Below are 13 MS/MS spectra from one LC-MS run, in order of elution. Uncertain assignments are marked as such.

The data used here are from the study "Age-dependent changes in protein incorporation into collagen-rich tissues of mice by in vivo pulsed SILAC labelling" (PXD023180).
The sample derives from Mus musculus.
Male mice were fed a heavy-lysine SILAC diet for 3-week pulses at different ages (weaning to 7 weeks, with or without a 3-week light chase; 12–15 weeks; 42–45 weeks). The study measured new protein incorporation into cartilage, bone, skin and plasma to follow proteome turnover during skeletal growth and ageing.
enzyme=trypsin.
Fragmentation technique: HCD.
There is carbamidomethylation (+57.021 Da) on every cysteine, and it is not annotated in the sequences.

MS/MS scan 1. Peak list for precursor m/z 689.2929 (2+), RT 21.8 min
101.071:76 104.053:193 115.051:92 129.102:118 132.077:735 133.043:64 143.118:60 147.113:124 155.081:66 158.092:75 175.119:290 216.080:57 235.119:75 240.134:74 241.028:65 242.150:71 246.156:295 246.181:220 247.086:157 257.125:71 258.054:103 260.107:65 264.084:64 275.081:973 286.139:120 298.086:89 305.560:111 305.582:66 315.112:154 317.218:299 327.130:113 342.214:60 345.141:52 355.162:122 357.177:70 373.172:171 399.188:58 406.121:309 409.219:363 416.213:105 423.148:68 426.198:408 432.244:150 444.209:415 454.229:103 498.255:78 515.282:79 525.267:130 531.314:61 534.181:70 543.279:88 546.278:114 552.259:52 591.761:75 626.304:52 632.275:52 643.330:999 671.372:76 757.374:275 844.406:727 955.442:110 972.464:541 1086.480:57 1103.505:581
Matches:
1) NCMQSNPHYAR (99%)
PTMs: only the fixed ones
Cleavages seen: 10 of 10
Labelled peaks:
m/z 175.12: y1
m/z 246.16: y2
m/z 409.22: y3
m/z 546.28: y4
m/z 643.33: y5
m/z 757.37: y6
m/z 844.41: y7
m/z 972.46: y8
m/z 1103.51: y9
m/z 552.26: y9++
m/z 632.28: y10++
m/z 275.08: b2
m/z 406.12: b3
m/z 534.18: b4
m/z 158.09: y1-NH3
m/z 626.30: y5-NH3
m/z 955.44: y8-NH3
m/z 1086.48: y9-NH3
m/z 258.05: b2-NH3
m/z 247.09: a2
m/z 235.12: internal PH
m/z 260.11: internal MQ
m/z 101.07: immonium Q
m/z 104.05: immonium M
m/z 133.04: immonium C(cam)

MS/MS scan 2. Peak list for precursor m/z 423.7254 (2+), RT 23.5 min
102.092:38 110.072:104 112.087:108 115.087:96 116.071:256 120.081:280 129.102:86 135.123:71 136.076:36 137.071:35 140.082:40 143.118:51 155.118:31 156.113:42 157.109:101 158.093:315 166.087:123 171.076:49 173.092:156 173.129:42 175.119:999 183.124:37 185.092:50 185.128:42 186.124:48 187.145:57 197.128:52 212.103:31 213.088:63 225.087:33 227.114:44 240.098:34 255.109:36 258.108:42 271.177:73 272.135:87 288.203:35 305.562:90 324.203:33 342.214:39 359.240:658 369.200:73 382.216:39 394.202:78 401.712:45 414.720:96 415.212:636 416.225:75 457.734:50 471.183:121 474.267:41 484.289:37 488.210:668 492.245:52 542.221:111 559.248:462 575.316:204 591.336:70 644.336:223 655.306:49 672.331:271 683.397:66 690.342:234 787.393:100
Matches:
1) RSEDALR (90%)
PTMs: none
Cleavages seen: 5 of 6
Labelled peaks:
m/z 175.12: y1
m/z 288.20: y2
m/z 359.24: y3
m/z 474.27: y4
m/z 690.34: y6
m/z 488.21: b4
m/z 559.25: b5
m/z 672.33: b6
m/z 157.11: y1-H2O
m/z 158.09: y1-NH3
m/z 271.18: y2-NH3
m/z 342.21: y3-NH3
m/z 227.11: b2-NH3
m/z 471.18: b4-NH3
m/z 542.22: b5-NH3
m/z 655.31: b6-NH3
m/z 644.34: a6
m/z 414.72: precursor-H2O++
m/z 415.21: precursor-NH3++
m/z 185.13: internal AL
m/z 112.09: immonium R-NH3

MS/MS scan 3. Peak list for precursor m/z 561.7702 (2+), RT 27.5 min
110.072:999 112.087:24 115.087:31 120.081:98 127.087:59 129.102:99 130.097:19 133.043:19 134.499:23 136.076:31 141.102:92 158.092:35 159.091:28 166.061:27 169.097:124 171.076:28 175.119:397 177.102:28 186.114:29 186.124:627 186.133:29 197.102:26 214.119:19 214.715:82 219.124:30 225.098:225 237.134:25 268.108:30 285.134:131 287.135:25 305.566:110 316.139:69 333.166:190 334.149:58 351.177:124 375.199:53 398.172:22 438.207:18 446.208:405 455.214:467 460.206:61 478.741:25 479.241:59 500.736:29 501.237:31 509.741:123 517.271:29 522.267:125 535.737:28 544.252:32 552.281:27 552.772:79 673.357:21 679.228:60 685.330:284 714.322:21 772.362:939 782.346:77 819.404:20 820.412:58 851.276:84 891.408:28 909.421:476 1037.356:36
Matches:
1) NVHSYFAER (99%)
PTMs: none
Cleavages seen: 6 of 8
Labelled peaks:
m/z 175.12: y1
m/z 375.20: y3
m/z 522.27: y4
m/z 685.33: y5
m/z 772.36: y6
m/z 909.42: y7
m/z 455.21: y7++
m/z 214.12: b2
m/z 351.18: b3
m/z 438.21: b4
m/z 158.09: y1-NH3
m/z 287.14: y2-NH3
m/z 891.41: y7-H2O
m/z 446.21: y7-H2O++
m/z 333.17: b3-H2O
m/z 334.15: b3-NH3
m/z 186.12: a2
m/z 197.10: internal HS-CO
m/z 225.10: internal HS
m/z 237.13: internal VH
m/z 398.17: internal SYF
m/z 110.07: immonium H
m/z 112.09: immonium R-NH3
m/z 120.08: immonium F
m/z 136.08: immonium Y

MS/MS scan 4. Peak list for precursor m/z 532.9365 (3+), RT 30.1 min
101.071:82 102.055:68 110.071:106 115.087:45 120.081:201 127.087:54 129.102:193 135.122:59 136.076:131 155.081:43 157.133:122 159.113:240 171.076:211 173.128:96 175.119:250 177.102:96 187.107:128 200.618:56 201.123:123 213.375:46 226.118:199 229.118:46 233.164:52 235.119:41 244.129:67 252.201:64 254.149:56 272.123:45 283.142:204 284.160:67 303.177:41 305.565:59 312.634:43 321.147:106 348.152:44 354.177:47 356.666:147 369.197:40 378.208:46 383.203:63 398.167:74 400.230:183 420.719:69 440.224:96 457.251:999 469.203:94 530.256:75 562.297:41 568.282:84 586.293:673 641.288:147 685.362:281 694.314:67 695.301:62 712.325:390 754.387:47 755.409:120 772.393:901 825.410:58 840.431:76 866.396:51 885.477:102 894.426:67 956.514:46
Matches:
1) DKDGPQAISVEGPQR (98%)
PTMs: none
Cleavages seen: 10 of 14
Labelled peaks:
m/z 175.12: y1
m/z 303.18: y2
m/z 400.23: y3
m/z 200.62: y3++
m/z 457.25: y4
m/z 586.29: y5
m/z 685.36: y6
m/z 772.39: y7
m/z 885.48: y8
m/z 956.51: y9
m/z 244.13: b2
m/z 641.29: b6
m/z 321.15: b6++
m/z 712.33: b7
m/z 356.67: b7++
m/z 825.41: b8
m/z 383.20: y3-NH3
m/z 440.22: y4-NH3
m/z 568.28: y5-H2O
m/z 754.39: y7-H2O
m/z 226.12: b2-H2O
m/z 171.08: b3-H2O++
m/z 398.17: b4-H2O
m/z 312.63: b6-NH3++
m/z 694.31: b7-H2O
m/z 695.30: b7-NH3
m/z 348.15: b7-NH3++
m/z 894.43: b9-H2O
m/z 127.09: internal GP-CO
m/z 155.08: internal GP
m/z 159.11: internal SV-CO
m/z 173.13: internal IS-CO
m/z 187.11: internal SV
m/z 201.12: internal IS
m/z 229.12: internal VE
m/z 283.14: internal GPQ
m/z 354.18: internal GPQA
m/z 101.07: immonium Q
m/z 102.06: immonium E

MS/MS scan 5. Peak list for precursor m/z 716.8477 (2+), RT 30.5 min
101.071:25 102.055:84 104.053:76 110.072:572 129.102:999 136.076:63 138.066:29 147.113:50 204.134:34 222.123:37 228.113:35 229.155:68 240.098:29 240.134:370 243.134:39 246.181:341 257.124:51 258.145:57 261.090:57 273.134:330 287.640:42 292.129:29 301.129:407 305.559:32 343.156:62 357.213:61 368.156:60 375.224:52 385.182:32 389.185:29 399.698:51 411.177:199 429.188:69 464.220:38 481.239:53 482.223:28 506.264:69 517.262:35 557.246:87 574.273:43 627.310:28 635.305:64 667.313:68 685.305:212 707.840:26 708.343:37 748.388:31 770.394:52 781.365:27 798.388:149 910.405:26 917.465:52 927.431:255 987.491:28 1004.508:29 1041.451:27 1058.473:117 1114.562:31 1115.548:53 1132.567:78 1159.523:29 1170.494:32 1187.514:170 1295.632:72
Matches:
1) HYQQQIEMEKV (99%)
PTMs: none
Cleavages seen: 9 of 10
Labelled peaks:
m/z 246.18: y2
m/z 375.22: y3
m/z 506.26: y4
m/z 635.31: y5
m/z 748.39: y6
m/z 1004.51: y8
m/z 1132.57: y9
m/z 1295.63: y10
m/z 301.13: b2
m/z 429.19: b3
m/z 557.25: b4
m/z 685.31: b5
m/z 343.16: b5++
m/z 798.39: b6
m/z 399.70: b6++
m/z 927.43: b7
m/z 464.22: b7++
m/z 1058.47: b8
m/z 1187.51: b9
m/z 229.16: y2-NH3
m/z 357.21: y3-H2O
m/z 1114.56: y9-H2O
m/z 1115.55: y9-NH3
m/z 411.18: b3-H2O
m/z 781.37: b6-NH3
m/z 910.41: b7-NH3
m/z 1041.45: b8-NH3
m/z 1170.49: b9-NH3
m/z 273.13: a2
m/z 770.39: a6
m/z 1159.52: a9
m/z 707.84: precursor-H2O++
m/z 240.13: internal EK-H2O
m/z 243.13: internal IE
m/z 257.12: internal QQ
m/z 258.15: internal EK
m/z 261.09: internal EM
m/z 292.13: internal YQ
m/z 385.18: internal QQQ
m/z 389.19: internal MEK
m/z 101.07: immonium Q
m/z 102.06: immonium E
m/z 104.05: immonium M
m/z 110.07: immonium H
m/z 136.08: immonium Y
m/z 708.34: precursor-H2O++ iso1

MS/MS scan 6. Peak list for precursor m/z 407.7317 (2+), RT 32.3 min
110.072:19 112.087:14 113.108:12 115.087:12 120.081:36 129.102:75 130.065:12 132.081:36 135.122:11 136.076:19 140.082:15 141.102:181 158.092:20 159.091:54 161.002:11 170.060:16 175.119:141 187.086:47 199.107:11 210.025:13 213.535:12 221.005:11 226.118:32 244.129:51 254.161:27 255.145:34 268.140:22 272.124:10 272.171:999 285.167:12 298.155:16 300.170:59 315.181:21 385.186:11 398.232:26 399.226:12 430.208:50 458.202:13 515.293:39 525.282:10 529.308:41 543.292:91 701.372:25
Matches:
1) DRASLPR (80%)
2) LRASDPR (5%)
Labelled peaks for the leading candidate:
m/z 175.12: y1
m/z 272.17: y2
m/z 430.21: b4
m/z 543.29: b5
m/z 158.09: y1-NH3
m/z 254.16: y2-H2O
m/z 255.15: y2-NH3
m/z 525.28: b5-H2O
m/z 315.18: a3
m/z 515.29: a5
m/z 399.23: precursor-NH3++
m/z 112.09: immonium R-NH3

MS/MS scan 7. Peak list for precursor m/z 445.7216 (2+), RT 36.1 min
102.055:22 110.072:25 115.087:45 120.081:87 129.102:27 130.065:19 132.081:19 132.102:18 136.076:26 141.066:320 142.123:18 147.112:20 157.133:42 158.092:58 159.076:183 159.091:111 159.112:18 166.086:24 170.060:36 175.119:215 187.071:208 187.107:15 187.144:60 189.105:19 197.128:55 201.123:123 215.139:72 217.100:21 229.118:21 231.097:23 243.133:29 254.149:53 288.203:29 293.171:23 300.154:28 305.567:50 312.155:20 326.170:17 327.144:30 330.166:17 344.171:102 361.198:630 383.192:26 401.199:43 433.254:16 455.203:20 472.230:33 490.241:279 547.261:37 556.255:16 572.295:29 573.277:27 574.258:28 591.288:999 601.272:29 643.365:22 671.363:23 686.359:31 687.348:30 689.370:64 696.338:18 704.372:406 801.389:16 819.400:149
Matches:
1) ADITEWR (99%)
PTMs: none
Cleavages seen: 6 of 6
Labelled peaks:
m/z 175.12: y1
m/z 361.20: y2
m/z 490.24: y3
m/z 591.29: y4
m/z 704.37: y5
m/z 819.40: y6
m/z 187.07: b2
m/z 300.15: b3
m/z 401.20: b4
m/z 158.09: y1-NH3
m/z 344.17: y2-NH3
m/z 472.23: y3-H2O
m/z 573.28: y4-H2O
m/z 574.26: y4-NH3
m/z 686.36: y5-H2O
m/z 687.35: y5-NH3
m/z 801.39: y6-H2O
m/z 383.19: b4-H2O
m/z 159.08: a2
m/z 187.14: internal IT-CO
m/z 197.13: internal IT-H2O
m/z 201.12: internal DI-CO
m/z 215.14: internal IT
m/z 229.12: internal DI
m/z 231.10: internal TE
m/z 312.16: internal DIT-H2O
m/z 330.17: internal DIT
m/z 102.06: immonium E
m/z 159.09: immonium W

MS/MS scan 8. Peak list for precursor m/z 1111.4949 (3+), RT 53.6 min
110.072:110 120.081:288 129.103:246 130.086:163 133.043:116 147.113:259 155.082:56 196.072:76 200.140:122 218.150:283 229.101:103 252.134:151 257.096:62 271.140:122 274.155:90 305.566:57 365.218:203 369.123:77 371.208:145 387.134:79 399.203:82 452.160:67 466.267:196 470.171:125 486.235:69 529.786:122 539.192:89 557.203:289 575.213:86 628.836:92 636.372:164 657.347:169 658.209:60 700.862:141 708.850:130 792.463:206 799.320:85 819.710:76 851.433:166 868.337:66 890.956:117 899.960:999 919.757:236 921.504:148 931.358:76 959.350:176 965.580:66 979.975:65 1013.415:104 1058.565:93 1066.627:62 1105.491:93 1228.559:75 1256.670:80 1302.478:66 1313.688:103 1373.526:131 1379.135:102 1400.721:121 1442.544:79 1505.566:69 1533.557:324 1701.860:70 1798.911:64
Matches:
1) CINTSPGFHCEACPPGFSGPTHEGVGLTFAK (90%)
PTMs: only the fixed ones
Cleavages seen: 16 of 30
Labelled peaks:
m/z 147.11: y1
m/z 218.15: y2
m/z 365.22: y3
m/z 466.27: y4
m/z 636.37: y6
m/z 792.46: y8
m/z 921.50: y9
m/z 1058.57: y10
m/z 529.79: y10++
m/z 1256.67: y12
m/z 628.84: y12++
m/z 1313.69: y13
m/z 657.35: y13++
m/z 1400.72: y14
m/z 700.86: y14++
m/z 1701.86: y17
m/z 851.43: y17++
m/z 1798.91: y18
m/z 899.96: y18++
m/z 979.98: y19++
m/z 1228.56: y23++
m/z 1379.14: y26++
m/z 129.10: y1-H2O
m/z 130.09: y1-NH3
m/z 200.14: y2-H2O
m/z 890.96: y18-H2O++
m/z 133.04: a1
m/z 1105.49: precursor-H2O+++
m/z 155.08: internal PG
m/z 252.13: internal PPG
m/z 399.20: internal PPGF
m/z 486.24: internal PPGFS
m/z 110.07: immonium H
m/z 120.08: immonium F

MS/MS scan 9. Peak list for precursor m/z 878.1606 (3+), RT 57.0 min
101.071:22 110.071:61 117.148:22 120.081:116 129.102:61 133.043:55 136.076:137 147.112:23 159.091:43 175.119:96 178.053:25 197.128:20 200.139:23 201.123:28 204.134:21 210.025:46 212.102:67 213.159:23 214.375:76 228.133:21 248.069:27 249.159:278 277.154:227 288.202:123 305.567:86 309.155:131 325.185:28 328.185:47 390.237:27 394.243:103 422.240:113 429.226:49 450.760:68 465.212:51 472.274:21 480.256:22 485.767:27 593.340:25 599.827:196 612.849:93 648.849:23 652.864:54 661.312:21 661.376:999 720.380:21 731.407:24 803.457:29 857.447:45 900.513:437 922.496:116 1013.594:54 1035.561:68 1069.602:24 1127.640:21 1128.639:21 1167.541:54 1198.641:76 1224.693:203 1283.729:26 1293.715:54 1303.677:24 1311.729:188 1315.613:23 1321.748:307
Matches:
1) LYISKDHLVEIPPNLPSSLVELR (99%)
PTMs: none
Cleavages seen: 14 of 22
Labelled peaks:
m/z 175.12: y1
m/z 288.20: y2
m/z 803.46: y7
m/z 900.51: y8
m/z 450.76: y8++
m/z 1013.59: y9
m/z 1127.64: y10
m/z 1224.69: y11
m/z 612.85: y11++
m/z 1321.75: y12
m/z 661.38: y12++
m/z 277.15: b2
m/z 390.24: b3
m/z 857.45: b7
m/z 429.23: b7++
m/z 485.77: b8++
m/z 1069.60: b9
m/z 1198.64: b10
m/z 599.83: b10++
m/z 1311.73: b11
m/z 652.86: y12-NH3++
m/z 1293.72: b11-H2O
m/z 249.16: a2
m/z 1283.73: a11
m/z 200.14: internal NL-CO
m/z 201.12: internal IS
m/z 212.10: internal PN
m/z 213.16: internal LV
m/z 228.13: internal NL
m/z 309.16: internal PPN
m/z 325.19: internal PNL
m/z 422.24: internal IPPN
m/z 110.07: immonium H
m/z 136.08: immonium Y
m/z 1128.64: y10 iso1

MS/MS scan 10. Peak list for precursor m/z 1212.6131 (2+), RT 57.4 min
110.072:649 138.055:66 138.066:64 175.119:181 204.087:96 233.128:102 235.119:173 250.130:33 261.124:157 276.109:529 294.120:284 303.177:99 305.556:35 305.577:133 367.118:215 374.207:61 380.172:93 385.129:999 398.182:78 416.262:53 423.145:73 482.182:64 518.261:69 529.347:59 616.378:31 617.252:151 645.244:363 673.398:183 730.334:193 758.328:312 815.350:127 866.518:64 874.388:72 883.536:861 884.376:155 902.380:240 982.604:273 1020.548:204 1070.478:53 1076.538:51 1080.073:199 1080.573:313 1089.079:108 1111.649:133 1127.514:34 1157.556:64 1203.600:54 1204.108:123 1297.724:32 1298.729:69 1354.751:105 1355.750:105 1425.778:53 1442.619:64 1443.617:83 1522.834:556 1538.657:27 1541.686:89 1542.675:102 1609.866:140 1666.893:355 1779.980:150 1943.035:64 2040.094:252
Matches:
1) SCHPYLGSPAGWEVPIGSLIQR (99%)
PTMs: only the fixed ones
Cleavages seen: 19 of 21
Labelled peaks:
m/z 175.12: y1
m/z 303.18: y2
m/z 416.26: y3
m/z 529.35: y4
m/z 616.38: y5
m/z 673.40: y6
m/z 883.54: y8
m/z 982.60: y9
m/z 1111.65: y10
m/z 1297.72: y11
m/z 1354.75: y12
m/z 1425.78: y13
m/z 1522.83: y14
m/z 1609.87: y15
m/z 1666.89: y16
m/z 1779.98: y17
m/z 1943.04: y18
m/z 2040.09: y19
m/z 1020.55: y19++
m/z 1089.08: y20++
m/z 385.13: b3
m/z 482.18: b4
m/z 645.24: b5
m/z 758.33: b6
m/z 815.35: b7
m/z 902.38: b8
m/z 1070.48: b10
m/z 1442.62: b13
m/z 1541.69: b14
m/z 866.52: y8-NH3
m/z 1080.07: y20-H2O++
m/z 1080.57: y20-NH3++
m/z 367.12: b3-H2O
m/z 884.38: b8-H2O
m/z 617.25: a5
m/z 730.33: a6
m/z 874.39: a8
m/z 1203.60: precursor-H2O++
m/z 1204.11: precursor-NH3++
m/z 233.13: internal PY-CO
m/z 235.12: internal HP
m/z 261.12: internal PY
m/z 374.21: internal PYL
m/z 398.18: internal HPY
m/z 518.26: internal PYLGS
m/z 110.07: immonium H
m/z 1355.75: y12 iso1
m/z 1443.62: b13 iso1
m/z 1542.68: b14 iso1

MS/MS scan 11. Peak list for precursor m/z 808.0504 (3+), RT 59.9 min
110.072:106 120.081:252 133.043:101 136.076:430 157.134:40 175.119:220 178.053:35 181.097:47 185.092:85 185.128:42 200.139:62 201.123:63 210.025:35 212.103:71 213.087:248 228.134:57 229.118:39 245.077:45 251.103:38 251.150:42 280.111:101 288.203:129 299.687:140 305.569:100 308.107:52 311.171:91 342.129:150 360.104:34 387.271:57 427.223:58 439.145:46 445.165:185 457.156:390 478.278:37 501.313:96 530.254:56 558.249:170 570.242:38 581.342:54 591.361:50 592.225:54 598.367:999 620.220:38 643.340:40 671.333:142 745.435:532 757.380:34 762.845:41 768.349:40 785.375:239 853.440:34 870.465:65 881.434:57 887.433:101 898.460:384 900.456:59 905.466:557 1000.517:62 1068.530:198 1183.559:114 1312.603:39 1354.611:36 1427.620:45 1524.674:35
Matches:
1) FCHLLNLPDEDYCFPNVLR (99%)
PTMs: only the fixed ones
Cleavages seen: 17 of 18
Labelled peaks:
m/z 175.12: y1
m/z 288.20: y2
m/z 387.27: y3
m/z 501.31: y4
m/z 598.37: y5
m/z 299.69: y5++
m/z 745.44: y6
m/z 905.47: y7
m/z 1068.53: y8
m/z 1183.56: y9
m/z 1312.60: y10
m/z 1427.62: y11
m/z 1524.67: y12
m/z 762.85: y12++
m/z 308.11: b2
m/z 445.17: b3
m/z 558.25: b4
m/z 671.33: b5
m/z 785.38: b6
m/z 898.46: b7
m/z 1354.61: b11
m/z 581.34: y5-NH3
m/z 768.35: b6-NH3
m/z 881.43: b7-NH3
m/z 280.11: a2
m/z 530.25: a4
m/z 643.34: a5
m/z 757.38: a6
m/z 870.47: a7
m/z 185.09: internal PD-CO
m/z 200.14: internal LN-CO
m/z 212.10: internal PN
m/z 213.09: internal PD
m/z 228.13: internal LN
m/z 245.08: internal DE
m/z 251.15: internal HL
m/z 311.17: internal PNV
m/z 342.13: internal PDE
m/z 360.10: internal DED
m/z 457.16: internal PDED
m/z 478.28: internal HLLN
m/z 620.22: internal PDEDY
m/z 110.07: immonium H
m/z 120.08: immonium F
m/z 133.04: immonium C(cam)
m/z 136.08: immonium Y

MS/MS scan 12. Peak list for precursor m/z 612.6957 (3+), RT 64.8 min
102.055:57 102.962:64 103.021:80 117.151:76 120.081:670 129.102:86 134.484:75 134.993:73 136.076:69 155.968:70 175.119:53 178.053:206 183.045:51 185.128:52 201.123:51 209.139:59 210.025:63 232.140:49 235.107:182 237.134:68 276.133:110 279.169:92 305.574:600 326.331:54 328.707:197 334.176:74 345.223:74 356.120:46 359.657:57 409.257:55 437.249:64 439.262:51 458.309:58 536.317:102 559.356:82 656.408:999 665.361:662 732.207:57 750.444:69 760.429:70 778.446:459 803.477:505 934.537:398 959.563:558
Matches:
1) HVTVVELVGVFPTLIGR (99%)
PTMs: none
Cleavages seen: 14 of 16
Labelled peaks:
m/z 175.12: y1
m/z 232.14: y2
m/z 345.22: y3
m/z 458.31: y4
m/z 559.36: y5
m/z 656.41: y6
m/z 328.71: y6++
m/z 803.48: y7
m/z 959.56: y9
m/z 237.13: b2
m/z 437.25: b4
m/z 536.32: b5
m/z 665.36: b6
m/z 778.45: b7
m/z 439.26: b8++
m/z 934.54: b9
m/z 760.43: b7-H2O
m/z 209.14: a2
m/z 409.26: a4
m/z 750.44: a7
m/z 201.12: internal VT
m/z 102.06: immonium E
m/z 120.08: immonium F

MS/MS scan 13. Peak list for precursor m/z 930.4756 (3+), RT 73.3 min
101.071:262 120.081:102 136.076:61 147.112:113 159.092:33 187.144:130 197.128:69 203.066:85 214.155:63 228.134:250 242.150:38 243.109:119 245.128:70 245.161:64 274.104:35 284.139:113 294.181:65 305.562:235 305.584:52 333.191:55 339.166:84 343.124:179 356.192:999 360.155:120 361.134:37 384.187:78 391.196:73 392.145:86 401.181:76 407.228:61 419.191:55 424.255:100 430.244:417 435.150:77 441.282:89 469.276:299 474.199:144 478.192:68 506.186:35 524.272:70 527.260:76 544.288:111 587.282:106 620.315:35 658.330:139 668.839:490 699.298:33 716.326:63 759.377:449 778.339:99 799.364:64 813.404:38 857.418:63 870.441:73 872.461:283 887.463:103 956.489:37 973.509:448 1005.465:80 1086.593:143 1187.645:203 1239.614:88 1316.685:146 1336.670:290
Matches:
1) LNQLPSSFPFDNLETLTLTNNPWK (99%)
PTMs: none
Cleavages seen: 15 of 23
Labelled peaks:
m/z 147.11: y1
m/z 333.19: y2
m/z 430.24: y3
m/z 544.29: y4
m/z 658.33: y5
m/z 759.38: y6
m/z 872.46: y7
m/z 973.51: y8
m/z 1086.59: y9
m/z 1187.65: y10
m/z 1316.69: y11
m/z 228.13: b2
m/z 356.19: b3
m/z 469.28: b4
m/z 887.46: b8
m/z 527.26: y4-NH3
m/z 956.49: y8-NH3
m/z 339.17: b3-NH3
m/z 870.44: b8-NH3
m/z 441.28: a4
m/z 214.16: internal QL-CO
m/z 242.15: internal QL
m/z 243.11: internal NQ
m/z 245.13: internal FP
m/z 284.14: internal PW
m/z 360.16: internal PFD
m/z 419.19: internal PSSF
m/z 474.20: internal PFDN
m/z 587.28: internal PFDNL
m/z 716.33: internal PFDNLE
m/z 101.07: immonium Q
m/z 120.08: immonium F
m/z 159.09: immonium W
Probably co-isolated: SDASYPPITDWFWFK/2 at m/z 930.44, with b2 203.07, b3 274.10, y2 294.18, b4 361.13, y5 813.40, y9 1239.61, y10 1336.67